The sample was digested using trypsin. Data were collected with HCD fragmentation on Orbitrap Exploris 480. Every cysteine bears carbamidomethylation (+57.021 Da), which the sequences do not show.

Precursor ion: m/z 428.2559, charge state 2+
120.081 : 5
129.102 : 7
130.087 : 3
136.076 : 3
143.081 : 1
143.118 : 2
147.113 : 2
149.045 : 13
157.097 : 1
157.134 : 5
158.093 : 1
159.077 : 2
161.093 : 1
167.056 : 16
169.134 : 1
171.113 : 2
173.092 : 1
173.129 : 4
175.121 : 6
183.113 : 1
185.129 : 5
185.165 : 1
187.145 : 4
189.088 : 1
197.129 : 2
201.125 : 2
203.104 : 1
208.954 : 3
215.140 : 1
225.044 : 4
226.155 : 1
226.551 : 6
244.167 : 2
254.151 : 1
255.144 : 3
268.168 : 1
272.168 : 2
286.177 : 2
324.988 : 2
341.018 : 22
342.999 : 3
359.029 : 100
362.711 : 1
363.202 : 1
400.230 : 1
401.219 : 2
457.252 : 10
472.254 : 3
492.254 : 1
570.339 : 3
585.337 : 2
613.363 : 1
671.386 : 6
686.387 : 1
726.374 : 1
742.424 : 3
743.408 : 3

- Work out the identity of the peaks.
  157.134 -> a2, 158.093 -> y1-NH3, 175.121 -> y1, 185.129 -> b2, 255.144 -> y2-NH3, 268.168 -> b3-H2O, 286.177 -> b3, 362.711 -> y8-H2O^2, 363.202 -> y8-NH3^2, 400.230 -> y4, 457.252 -> y5, 570.339 -> y6, 671.386 -> y7, 742.424 -> y8

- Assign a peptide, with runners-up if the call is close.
  IATLGGAPR - 0.99

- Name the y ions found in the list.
  y1, y4, y5, y6, y7 and y8.

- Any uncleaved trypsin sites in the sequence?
  No missed cleavages.